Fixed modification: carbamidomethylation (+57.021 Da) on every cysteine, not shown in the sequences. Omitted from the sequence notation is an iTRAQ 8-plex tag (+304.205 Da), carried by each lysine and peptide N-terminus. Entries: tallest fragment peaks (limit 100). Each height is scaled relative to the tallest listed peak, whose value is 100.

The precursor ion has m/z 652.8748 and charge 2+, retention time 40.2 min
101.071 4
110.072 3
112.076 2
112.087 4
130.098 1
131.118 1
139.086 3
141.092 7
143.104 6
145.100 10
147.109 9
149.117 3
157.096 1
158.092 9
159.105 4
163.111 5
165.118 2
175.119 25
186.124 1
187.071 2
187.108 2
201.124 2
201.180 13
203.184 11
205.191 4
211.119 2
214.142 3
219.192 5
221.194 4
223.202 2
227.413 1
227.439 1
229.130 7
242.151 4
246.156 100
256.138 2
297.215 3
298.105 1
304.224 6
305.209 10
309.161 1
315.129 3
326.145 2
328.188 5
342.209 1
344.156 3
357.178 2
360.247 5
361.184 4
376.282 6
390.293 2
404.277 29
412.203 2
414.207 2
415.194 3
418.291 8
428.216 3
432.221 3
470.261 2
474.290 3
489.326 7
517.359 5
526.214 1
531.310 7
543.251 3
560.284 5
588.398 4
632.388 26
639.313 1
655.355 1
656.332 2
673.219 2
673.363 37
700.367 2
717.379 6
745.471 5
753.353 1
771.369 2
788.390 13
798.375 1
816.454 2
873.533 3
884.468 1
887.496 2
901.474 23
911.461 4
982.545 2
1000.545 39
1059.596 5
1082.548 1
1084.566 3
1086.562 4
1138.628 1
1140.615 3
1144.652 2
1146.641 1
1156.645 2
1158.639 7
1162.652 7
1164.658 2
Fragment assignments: 101.07 (Imm-Q), 112.09 (Imm-R-NH3), 158.09 (y1-NH3+), 175.12 (y1+), 187.07 (AD internal), 229.13 (y2-NH3+), 242.15 (LQ internal), 246.16 (y2+), 315.13 (QAD internal), 344.16 (y3-NH3+), 357.18 (DLQ internal), 361.18 (y3+), 376.28 (a1+), 404.28 (b1+), 414.21 (y4-H2O+), 415.19 (y4-NH3+), 428.22 (DLQA internal), 432.22 (y4+), 470.26 (LDLQ internal), 517.36 (b2+), 543.25 (y5-NH3+), 560.28 (y5+), 632.39 (b3+), 655.36 (y6-H2O+), 656.33 (y6-NH3+), 673.36 (y6+), 745.47 (b4+), 771.37 (y7-NH3+), 788.39 (y7+), 873.53 (b5+), 901.47 (y8+), 1059.60 (b7+)
Candidate: VLDLQADAR - 99%
Modifications: only the fixed ones | Theoretical neutral mass: 1303.7403 Da | Precursor mass error: -4.0 ppm | Share of listed intensity explained: 56% | Bonds covered: 8 of 8

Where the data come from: Species sampled: Capra hircus. The sample: strain: Anhui white goat; material: ovary; itraq mix: prepubertal and pubertal ovaries. Proteolysis: trypsin. These spectra were measured on Q Exactive HF.